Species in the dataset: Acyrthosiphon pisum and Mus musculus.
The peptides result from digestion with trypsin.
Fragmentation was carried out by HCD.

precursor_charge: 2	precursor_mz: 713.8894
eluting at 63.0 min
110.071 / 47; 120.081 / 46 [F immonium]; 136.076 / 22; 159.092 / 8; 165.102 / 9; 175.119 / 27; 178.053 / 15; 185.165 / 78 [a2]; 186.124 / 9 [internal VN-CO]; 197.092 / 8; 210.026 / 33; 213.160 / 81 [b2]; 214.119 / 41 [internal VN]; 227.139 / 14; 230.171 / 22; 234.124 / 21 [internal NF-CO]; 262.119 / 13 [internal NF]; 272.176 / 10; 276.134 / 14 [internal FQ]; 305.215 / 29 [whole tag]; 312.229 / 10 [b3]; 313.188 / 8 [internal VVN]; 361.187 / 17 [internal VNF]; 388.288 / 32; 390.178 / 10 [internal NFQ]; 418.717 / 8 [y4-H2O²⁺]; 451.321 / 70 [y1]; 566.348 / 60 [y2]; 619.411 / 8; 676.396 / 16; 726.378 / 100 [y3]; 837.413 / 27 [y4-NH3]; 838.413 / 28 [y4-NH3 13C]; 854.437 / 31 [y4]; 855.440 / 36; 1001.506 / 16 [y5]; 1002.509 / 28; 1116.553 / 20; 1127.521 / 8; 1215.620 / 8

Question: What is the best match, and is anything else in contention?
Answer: LVVNFQC(+57.02)DK(+304.21)
Conf.: 0.99

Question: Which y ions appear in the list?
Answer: y1, y2, y3, y4 and y5.

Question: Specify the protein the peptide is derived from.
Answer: Protein-glutamine gamma-glutamyltransferase 2 (Tgm2, P21981, Mus musculus), residues 663 to 671.

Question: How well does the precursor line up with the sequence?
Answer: Referenced to the computed m/z of 713.8878, the error is +2.2 ppm.

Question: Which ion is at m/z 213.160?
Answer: The signal at m/z 213.160 is annotated b2: the first 2 residues (LV), charge 1+.